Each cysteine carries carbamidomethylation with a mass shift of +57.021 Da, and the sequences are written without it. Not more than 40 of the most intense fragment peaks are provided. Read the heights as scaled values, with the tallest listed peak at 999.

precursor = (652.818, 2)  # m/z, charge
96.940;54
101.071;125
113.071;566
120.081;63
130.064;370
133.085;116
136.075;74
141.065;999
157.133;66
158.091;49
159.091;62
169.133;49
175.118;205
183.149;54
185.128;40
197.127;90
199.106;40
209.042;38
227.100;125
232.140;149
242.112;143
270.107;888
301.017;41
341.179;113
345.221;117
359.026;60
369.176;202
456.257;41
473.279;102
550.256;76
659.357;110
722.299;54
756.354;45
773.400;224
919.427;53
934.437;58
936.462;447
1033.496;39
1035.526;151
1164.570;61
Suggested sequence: (carb)-PEVYNWQLGR, probability 0.85
Modifications: carbamylation on the N-terminus
Bond coverage: 9 of 9
Residues the ladder does not order: none
Peak annotations:
imm. Q	101.071
a(1)	113.071
imm. Y	136.075
b(1)	141.065
y(1)-NH3	158.091
imm. W	159.091
y(1)	175.118
y(2)	232.140
a(2)	242.112
b(2)	270.107
a(3)	341.179
y(3)	345.221
b(3)	369.176
y(4)-NH3	456.257
y(4)	473.279
y(5)	659.357
y(6)	773.400
y(7)-NH3	919.427
y(7)	936.462
y(8)	1035.526
y(9)	1164.570

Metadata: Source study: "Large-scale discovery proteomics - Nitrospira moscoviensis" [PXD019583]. Origin (species): Nitrospira moscoviensis. Sample conditions: run type: fraction series; strain: M-1; genome: NZ_CP011801.1; material: cells; medium: NOB mineral salts medium with nitrite; setting: membrane bioreactor, steady state; extract: soluble protein fraction, high pH reversed-phase fractionated; fraction: high pH fraction 5. Digestion was done with trypsin. Acquisition instrument: Q Exactive.